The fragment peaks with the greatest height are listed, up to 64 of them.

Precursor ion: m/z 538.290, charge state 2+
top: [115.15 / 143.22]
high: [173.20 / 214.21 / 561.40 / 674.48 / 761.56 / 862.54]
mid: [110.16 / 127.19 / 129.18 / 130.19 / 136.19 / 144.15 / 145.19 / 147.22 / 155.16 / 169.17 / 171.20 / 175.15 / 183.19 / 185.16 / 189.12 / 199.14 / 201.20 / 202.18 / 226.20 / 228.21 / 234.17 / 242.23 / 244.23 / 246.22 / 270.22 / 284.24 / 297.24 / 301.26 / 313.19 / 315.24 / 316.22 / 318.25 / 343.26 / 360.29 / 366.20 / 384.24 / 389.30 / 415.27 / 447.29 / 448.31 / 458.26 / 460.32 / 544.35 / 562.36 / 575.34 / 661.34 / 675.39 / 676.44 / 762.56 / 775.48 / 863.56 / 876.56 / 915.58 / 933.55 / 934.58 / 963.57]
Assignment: AAATSINSNVK
Probability correct: 0.99
Modifications: none
Chemical formula: C44H78N14O17
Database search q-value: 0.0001
Protein: UBX domain-containing protein 4 (408433, A0A7M7TER6)
Residues: 131-141
Species: Apis mellifera
Measured neutral mass: 1074.565 Da
Order not fixed by the main ion series: none
What each peak is: a2 at 115.15; y1-H2O at 129.18; b2 at 143.22; y1 at 147.22; b3 at 214.21; y2-H2O at 228.21; y2 at 246.22; b4-H2O at 297.24; b4 at 315.24; y3-NH3 at 343.26; y3 at 360.29; b5-H2O at 384.24; y4 at 447.29; y4 M+1 at 448.31; y5-NH3 at 544.35; y5 at 561.40; y5 M+1 at 562.36; y6 at 674.48; y6 M+1 at 675.39; y7 at 761.56; y7 M+1 at 762.56; y8 at 862.54; y8 M+1 at 863.56; y9-H2O at 915.58; y9 at 933.55; y9 M+1 at 934.58

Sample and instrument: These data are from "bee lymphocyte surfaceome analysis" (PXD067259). Organism: Apis mellifera. Digestion: trypsin. For these measurements the instrument was Orbitrap Exploris 240 and fragmentation was done by HCD. Fragments were measured at unit resolution, so match them within 0.5 m/z.